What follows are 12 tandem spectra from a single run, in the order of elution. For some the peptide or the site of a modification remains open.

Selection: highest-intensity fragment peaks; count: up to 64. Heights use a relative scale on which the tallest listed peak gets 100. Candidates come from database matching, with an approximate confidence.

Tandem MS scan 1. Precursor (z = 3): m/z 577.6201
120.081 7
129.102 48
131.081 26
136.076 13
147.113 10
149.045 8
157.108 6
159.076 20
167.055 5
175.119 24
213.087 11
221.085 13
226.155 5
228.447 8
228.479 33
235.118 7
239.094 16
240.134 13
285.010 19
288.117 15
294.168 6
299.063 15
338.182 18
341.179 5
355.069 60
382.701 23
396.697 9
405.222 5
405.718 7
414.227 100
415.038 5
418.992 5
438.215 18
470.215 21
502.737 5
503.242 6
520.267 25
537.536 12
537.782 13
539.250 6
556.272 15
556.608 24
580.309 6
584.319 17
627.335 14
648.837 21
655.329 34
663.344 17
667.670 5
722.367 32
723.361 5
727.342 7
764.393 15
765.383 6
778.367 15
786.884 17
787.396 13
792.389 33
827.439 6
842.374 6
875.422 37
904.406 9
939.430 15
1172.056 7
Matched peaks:
mz,ion
175.119,y1 +R
827.439,y7
414.227,y7++
520.267,y9++ +PD
584.319,y10++ +K
648.837,y11++ +E
722.367,y12++ +F
786.884,y13++ +E
159.076,b2 +SA
288.117,b3 +E
904.406,b8
157.108,y1-H2O
405.222,y7-H2O++
405.718,y7-NH3++
778.367,y13-NH3++
131.081,a2
341.179,int. KPD
120.081,Imm-F
Rank 1: SAEFEKPDPTRNPSR (almost certain, 99%)
Modified residues: none
Chemical formula: C73H115N23O26
Neutral mass: 1729.838 Da
Probable co-eluting peptide: RHPTYHPDM[Oxidation]IEYR (3+), giving b2 294.168, y2 338.182, y4 580.309, b5 655.329, y5 727.342, b6 792.389, y6 842.374

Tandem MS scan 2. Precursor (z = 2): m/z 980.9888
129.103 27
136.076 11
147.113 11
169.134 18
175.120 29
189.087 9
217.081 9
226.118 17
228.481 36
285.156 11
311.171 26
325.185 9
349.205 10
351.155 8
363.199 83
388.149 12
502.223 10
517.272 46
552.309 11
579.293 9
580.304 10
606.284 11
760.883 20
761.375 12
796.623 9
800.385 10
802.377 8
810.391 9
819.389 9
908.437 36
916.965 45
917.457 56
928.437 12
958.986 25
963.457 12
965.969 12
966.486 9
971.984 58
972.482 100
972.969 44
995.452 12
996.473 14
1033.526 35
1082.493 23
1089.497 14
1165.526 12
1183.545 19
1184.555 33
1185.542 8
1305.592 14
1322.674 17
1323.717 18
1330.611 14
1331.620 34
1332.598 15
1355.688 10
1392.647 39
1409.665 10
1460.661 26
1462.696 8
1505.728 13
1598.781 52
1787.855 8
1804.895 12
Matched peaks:
mz,ion
175.120,y1 +R
363.199,y3 +TS
606.284,y5 +QD
1033.526,y9
517.272,y9++
1409.665,y13
916.965,y17++
226.118,b3 +GAP
325.185,b4 +V
552.309,b6 +NI
928.437,b10
1355.688,b14
1598.781,b16 +QD
802.377,y7-NH3
1305.592,y12-NH3
1392.647,y13-NH3
1505.728,y14-NH3
810.391,y15-NH3++
908.437,y17-NH3++
971.984,parent-H2O++
972.482,parent-NH3++
189.087,int. TS
311.171,int. PVN
Rank 1: GAPVNISSSDLTGRQDTSR (highly likely, 90%)
Modified residues: none
Chemical formula: C78H133N27O32
Neutral mass: 1959.963 Da
Probable co-eluting peptide: SENGLEFTSSGSANTETTK (2+), giving y1 147.113, b2 217.081, b4 388.149, y11 1082.493, y12 1183.545, y13 1330.611

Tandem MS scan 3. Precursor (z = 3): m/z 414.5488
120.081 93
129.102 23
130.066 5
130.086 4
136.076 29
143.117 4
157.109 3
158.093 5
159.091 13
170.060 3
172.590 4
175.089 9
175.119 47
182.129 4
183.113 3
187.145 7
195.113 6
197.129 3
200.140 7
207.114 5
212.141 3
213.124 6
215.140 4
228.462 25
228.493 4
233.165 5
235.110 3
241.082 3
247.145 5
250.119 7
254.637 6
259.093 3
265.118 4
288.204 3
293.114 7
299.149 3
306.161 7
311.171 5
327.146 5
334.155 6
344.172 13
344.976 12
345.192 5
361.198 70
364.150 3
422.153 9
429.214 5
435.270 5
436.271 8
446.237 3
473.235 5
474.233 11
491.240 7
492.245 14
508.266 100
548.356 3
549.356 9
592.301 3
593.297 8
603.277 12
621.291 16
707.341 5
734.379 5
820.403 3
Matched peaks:
mz,ion
175.119,y1 +R
361.198,y2 +W
508.266,y3 +F
254.637,y3++
200.140,b2 +KA
492.245,b4 +YE
621.291,b5 +E
734.379,b6 +L
157.109,y1-H2O
158.093,y1-NH3
344.172,y2-NH3
172.590,y2-NH3++
491.240,y3-NH3
182.129,b2-H2O
183.113,b2-NH3
345.192,b3-H2O
474.233,b4-H2O
603.277,b5-H2O
593.297,a5
241.082,int. EE-H2O
259.093,int. EE
265.118,int. YE-CO
293.114,int. YE
306.161,int. FW-CO
334.155,int. FW
364.150,int. AYE
422.153,int. YEE
120.081,Imm-F
136.076,Imm-Y
159.091,Imm-W
Rank 1: KAYEELFWR (almost certain, 99%)
Modified residues: none
Chemical formula: C60H84N14O15
Neutral mass: 1240.625 Da

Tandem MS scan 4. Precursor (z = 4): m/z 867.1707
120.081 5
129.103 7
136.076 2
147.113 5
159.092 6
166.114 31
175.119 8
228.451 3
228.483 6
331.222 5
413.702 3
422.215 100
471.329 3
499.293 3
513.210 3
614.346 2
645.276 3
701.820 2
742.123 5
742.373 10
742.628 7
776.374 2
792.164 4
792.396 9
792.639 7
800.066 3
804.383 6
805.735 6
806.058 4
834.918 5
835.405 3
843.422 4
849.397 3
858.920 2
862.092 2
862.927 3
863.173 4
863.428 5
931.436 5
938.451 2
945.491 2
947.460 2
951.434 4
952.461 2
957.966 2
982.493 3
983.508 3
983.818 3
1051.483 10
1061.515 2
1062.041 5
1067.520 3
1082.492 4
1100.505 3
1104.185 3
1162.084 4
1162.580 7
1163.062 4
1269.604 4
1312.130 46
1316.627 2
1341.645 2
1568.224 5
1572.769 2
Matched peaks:
mz,ion
175.119,y1 +R
331.222,y2 +R
166.114,y2++
843.422,y6
422.215,y6++
776.374,y13++
982.493,y18++
805.735,y22+++
1051.483,b11
1316.627,b14 +PPA
957.966,b20++
1312.130,b27++
1568.224,b31++
413.702,y6-NH3++
938.451,y17-NH3++
513.210,int. WDPN
159.092,Imm-W
Rank 1: AGGDAEPRPAEPPAWAGGARPGPGVWDPNWDRR (about even, 60%); or another sequence or form (about even, 40%)
Neutral mass: 3464.654 Da

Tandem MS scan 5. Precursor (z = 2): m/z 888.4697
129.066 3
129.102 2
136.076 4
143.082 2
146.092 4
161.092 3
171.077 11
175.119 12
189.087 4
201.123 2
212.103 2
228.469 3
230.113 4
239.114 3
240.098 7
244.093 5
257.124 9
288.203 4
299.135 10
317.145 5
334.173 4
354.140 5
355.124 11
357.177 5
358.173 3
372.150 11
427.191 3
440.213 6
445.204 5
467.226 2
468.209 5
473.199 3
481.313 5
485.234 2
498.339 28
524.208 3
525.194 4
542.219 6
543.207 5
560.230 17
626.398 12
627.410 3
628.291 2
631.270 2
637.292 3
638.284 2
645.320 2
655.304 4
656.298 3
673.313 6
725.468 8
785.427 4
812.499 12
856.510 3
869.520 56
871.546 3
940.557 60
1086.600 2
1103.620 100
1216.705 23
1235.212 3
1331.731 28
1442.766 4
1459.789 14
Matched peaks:
mz,ion
175.119,y1 +R
288.203,y2 +L
498.339,y4 +PI
626.398,y5 +Q
725.468,y6 +V
812.499,y7 +S
869.520,y8 +G
940.557,y9 +A
1103.620,y10 +Y
1216.705,y11 +I
1331.731,y12 +D
1459.789,y13 +Q
189.087,b2 +ST
317.145,b3 +Q
445.204,b4 +Q
560.230,b5 +D
673.313,b6 +I
481.313,y4-NH3
1086.600,y10-NH3
1442.766,y13-NH3
785.427,y14-H2O++
171.077,b2-H2O
299.135,b3-H2O
427.191,b4-H2O
542.219,b5-H2O
543.207,b5-NH3
655.304,b6-H2O
161.092,a2
645.320,a6
129.066,int. AG
212.103,int. TQ-H2O
230.113,int. TQ
244.093,int. QD
257.124,int. QQ
357.177,int. QDI
358.173,int. TQQ
372.150,int. QQD
473.199,int. TQQD
485.234,int. QQDI
136.076,Imm-Y
Rank 1: STQQDIYAGSVQPILR (almost certain, 99%)
Modified residues: none
Chemical formula: C77H126N22O26
Neutral mass: 1774.925 Da

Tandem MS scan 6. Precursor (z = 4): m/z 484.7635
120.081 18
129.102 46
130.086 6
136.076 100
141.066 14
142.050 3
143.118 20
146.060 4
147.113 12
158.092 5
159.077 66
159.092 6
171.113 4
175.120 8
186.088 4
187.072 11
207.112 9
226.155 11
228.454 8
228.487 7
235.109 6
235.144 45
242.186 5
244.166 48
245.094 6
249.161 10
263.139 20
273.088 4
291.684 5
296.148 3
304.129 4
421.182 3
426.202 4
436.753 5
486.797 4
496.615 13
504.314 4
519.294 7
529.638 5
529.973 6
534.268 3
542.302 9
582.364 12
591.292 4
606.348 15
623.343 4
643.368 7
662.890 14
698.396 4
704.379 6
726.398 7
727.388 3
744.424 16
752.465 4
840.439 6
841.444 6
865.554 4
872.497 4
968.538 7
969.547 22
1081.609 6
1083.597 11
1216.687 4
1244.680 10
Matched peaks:
mz,ion
147.113,y1 +K
244.166,y2 +P
504.314,y4 +FL
872.497,y7 +PRD
436.753,y7++
969.547,y8 +P
1083.597,y9 +N
542.302,y9++
606.348,y10++ +K
662.890,y11++ +L
744.424,y12++ +Y
496.615,y12+++
529.638,y13+++ +V
187.072,b2 +DA
129.102,y1-H2O
130.086,y1-NH3
226.155,y2-H2O
159.077,a2
207.112,int. AY-CO
235.109,int. AY
235.144,int. YV-CO
242.186,int. LK
263.139,int. YV
426.202,int. YVY
519.294,int. YLKN
120.081,Imm-F
136.076,Imm-Y
529.973,y13+++ iso1
Rank 1: DAYVYLKNPPRDFLPK (almost certain, 99%)
Modified residues: none
Chemical formula: C92H138N22O24
Neutral mass: 1935.025 Da

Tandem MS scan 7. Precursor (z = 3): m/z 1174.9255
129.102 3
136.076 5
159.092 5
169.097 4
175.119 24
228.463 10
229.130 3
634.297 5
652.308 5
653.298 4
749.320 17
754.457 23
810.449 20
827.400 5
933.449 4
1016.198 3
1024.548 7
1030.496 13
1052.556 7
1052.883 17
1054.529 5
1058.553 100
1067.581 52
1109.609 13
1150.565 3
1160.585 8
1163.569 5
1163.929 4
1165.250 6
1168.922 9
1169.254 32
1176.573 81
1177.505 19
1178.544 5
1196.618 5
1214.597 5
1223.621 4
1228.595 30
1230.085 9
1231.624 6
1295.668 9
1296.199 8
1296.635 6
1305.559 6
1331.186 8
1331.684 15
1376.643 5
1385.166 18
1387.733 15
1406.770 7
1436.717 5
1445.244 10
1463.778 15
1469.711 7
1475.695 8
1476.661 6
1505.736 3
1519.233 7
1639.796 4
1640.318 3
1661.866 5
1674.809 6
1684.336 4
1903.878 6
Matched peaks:
mz,ion
175.119,y1 +R
754.457,y8
1067.581,y11 +PSE
1196.618,y12 +E
1406.770,y14 +PL
1463.778,y15 +G
810.449,y16++ +R
1024.548,y19++ +WLE
1109.609,y21++ +AV
1231.624,y23++ +DE
1295.668,y24++ +Q
1331.186,y25++ +A
1387.733,y26++ +L
1445.244,y27++ +D
1058.553,y29+++ +QR
634.297,b5
749.320,b6 +D
933.449,b8 +LA
1305.559,b11 +QDE
653.298,b11++
1475.695,b13 +AV
1903.878,b16 +WLE
1030.496,b17++ +R
1228.595,b21++
1385.166,b24++ +PSE
1674.809,b31++
229.130,y2-NH3
1436.717,y27-NH3++
1376.643,b24-NH3++
1168.922,parent-H2O+++
1169.254,parent-NH3+++
169.097,int. PA
159.092,Imm-W
1331.684,y25++ iso1
Rank 1: SFDQRDLAQDEAVWLERGPLEPSEPAVVAAAR (highly likely, 90%)
Modified residues: none
Chemical formula: C154H240N44O51
Neutral mass: 3521.755 Da

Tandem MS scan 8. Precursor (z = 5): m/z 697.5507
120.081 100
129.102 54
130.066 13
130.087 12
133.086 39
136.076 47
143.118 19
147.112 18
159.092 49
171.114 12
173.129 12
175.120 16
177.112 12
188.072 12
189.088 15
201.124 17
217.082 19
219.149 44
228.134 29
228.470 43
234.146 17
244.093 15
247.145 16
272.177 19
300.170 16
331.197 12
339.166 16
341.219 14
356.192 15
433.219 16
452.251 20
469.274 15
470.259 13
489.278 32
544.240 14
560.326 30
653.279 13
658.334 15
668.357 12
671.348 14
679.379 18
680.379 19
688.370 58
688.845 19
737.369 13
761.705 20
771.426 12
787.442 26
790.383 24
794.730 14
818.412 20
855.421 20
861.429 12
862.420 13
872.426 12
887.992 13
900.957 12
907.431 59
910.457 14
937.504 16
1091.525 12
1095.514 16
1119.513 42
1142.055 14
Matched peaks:
mz,ion
147.112,y1 +K
907.431,y7
1119.513,y9 +PD
1091.525,y18++
1142.055,y19++ +T
761.705,y19+++
794.730,y20+++ +V
818.412,y21+++ +A
247.145,b2 +FV
433.219,b3 +W
790.383,b6 +LED
129.102,y1-H2O
130.087,y1-NH3
219.149,a2
469.274,int. DKKP
544.240,int. WLED
120.081,Imm-F
136.076,Imm-Y
159.092,Imm-W
Rank 1: FVWLEDIQAVTGETFRTDKKPDPANWEYK (highly likely, 90%)
Modified residues: none
Chemical formula: C161H235N39O48
Neutral mass: 3482.717 Da

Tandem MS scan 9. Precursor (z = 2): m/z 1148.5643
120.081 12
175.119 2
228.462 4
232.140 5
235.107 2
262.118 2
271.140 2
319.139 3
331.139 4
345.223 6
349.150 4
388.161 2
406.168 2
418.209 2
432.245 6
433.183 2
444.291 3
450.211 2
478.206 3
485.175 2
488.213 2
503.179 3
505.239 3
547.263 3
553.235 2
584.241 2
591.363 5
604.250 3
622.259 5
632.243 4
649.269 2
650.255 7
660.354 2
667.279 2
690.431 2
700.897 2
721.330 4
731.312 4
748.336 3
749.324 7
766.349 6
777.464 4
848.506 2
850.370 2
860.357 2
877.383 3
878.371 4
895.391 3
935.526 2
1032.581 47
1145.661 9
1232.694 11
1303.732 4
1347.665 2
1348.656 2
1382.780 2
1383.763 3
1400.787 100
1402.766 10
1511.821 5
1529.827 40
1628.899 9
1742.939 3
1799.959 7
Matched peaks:
mz,ion
432.245,y4
547.263,y5 +D
660.354,y6 +L
1347.665,y13
120.081,Imm-F
Rank 1: ALFCGVACALDSDGTLVLDPTSK (about even, 60%); or another sequence or form (about even, 40%)
Neutral mass: 2295.114 Da
Probable co-eluting peptide: GGFSFGNVEPASLPSASVFVLGR (2+), giving y1 175.119, y2 232.140, b3 262.118, y3 345.223, b4 349.150, y4 444.291, y5 591.363, b7 667.279, y6 690.431, b8 766.349, y7 777.464, b9 895.391, y9 935.526, y10 1032.581, y11 1145.661, y12 1232.694, y13 1303.732, y14 1400.787, y15 1529.827, y16 1628.899, y17 1742.939, y18 1799.959

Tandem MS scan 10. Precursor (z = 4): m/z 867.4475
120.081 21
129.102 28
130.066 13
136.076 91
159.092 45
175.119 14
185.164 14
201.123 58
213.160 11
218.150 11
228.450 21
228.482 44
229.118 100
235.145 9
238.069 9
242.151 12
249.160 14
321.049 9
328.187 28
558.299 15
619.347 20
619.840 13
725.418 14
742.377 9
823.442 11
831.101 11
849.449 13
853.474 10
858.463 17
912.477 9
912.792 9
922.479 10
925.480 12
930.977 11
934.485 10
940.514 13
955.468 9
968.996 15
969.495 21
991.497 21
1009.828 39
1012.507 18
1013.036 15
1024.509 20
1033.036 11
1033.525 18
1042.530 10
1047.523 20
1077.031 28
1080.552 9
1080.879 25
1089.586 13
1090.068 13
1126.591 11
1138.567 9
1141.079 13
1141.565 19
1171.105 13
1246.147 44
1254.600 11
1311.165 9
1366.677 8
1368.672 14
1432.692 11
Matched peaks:
mz,ion
218.150,y2 +AK
991.497,y9
1138.567,y10 +F
1366.677,y12 +LD
925.480,y16++
968.996,y17++ +S
1033.036,y18++ +Q
1089.586,y19++ +I
1171.105,y20++ +Y
725.418,b7
853.474,b8 +Q
940.514,b9 +S
1126.591,b10 +W
129.102,y1-H2O
201.123,y2-NH3
1024.509,y18-NH3++
1080.552,y19-H2O++
120.081,Imm-F
136.076,Imm-Y
159.092,Imm-W
969.495,y17++ iso1
Rank 1: TPSVQLVQSWYIQSLQELLDFKDKSAEDAK (highly likely, 90%)
Modified residues: none
Chemical formula: C156H244N38O51
Neutral mass: 3465.761 Da

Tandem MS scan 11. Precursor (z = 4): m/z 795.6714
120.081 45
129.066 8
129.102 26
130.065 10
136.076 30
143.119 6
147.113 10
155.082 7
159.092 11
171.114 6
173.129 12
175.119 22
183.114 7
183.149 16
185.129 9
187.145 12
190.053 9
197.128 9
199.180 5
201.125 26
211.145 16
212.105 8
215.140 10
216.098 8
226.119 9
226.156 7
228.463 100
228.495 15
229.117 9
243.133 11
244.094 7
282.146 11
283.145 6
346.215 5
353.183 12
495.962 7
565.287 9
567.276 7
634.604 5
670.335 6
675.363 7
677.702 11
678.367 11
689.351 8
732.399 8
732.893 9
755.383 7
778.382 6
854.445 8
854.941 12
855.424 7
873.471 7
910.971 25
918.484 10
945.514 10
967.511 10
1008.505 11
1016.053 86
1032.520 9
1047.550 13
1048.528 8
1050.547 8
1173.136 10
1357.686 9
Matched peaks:
mz,ion
175.119,y1 +R
346.215,y5++
732.399,y12++
854.445,y14++ +ED
910.971,y15++ +L
967.511,y16++ +L
1016.053,y17++ +P
677.702,y17+++
1173.136,y21++
216.098,b2 +QS
918.484,y7-NH3
689.351,b6-NH3
1032.520,b10-H2O
120.081,Imm-F
136.076,Imm-Y
854.941,y14++ iso1
Rank 1: QSYLTLESGAVPLLEDTASRIDELFQKR (highly likely, 90%)
Modified residues: none
Chemical formula: C140H227N37O47
Neutral mass: 3178.656 Da

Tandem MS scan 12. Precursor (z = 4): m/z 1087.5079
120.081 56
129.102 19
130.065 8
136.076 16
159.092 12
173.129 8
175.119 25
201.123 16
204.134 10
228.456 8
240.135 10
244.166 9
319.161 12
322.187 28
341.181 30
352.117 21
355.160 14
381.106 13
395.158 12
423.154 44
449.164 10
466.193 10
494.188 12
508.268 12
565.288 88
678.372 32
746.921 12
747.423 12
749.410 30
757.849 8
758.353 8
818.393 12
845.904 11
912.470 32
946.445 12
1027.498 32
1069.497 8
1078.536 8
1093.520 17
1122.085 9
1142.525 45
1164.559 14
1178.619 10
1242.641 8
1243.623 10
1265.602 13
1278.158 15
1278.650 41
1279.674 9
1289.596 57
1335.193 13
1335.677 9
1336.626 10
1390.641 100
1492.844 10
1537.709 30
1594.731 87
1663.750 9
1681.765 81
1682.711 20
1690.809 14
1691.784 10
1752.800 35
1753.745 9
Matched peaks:
mz,ion
204.134,y2 +GK
319.161,y3 +D
818.393,y7
946.445,y8 +Q
1093.520,y9 +F
1164.559,y10 +A
1265.602,y11 +T
1336.626,y12 +A
1690.809,y15 +PEQ
845.904,y15++
757.849,b13++
129.102,y1-H2O
240.135,b2-H2O
120.081,Imm-F
136.076,Imm-Y
159.092,Imm-W
758.353,b13++ iso1
Rank 1: EKPSDPVEWTVMDVVEYFTEAGFPEQATAFQEQEIDGK (highly likely, 90%)
Modified residues: none
Chemical formula: C195H284N44O67S
Neutral mass: 4346.002 Da

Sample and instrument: Taxon: Homo sapiens. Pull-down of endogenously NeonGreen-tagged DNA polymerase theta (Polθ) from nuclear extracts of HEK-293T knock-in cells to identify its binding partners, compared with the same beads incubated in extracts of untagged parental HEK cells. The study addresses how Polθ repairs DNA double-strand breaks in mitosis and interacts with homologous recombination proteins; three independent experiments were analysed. The sample: strain: HEK-293T; material: nuclear extract; extract: mNeonGreen-Trap immunoprecipitation. Digested with trypsin. Fragmentation by HCD; spectra measured on Orbitrap Exploris 480.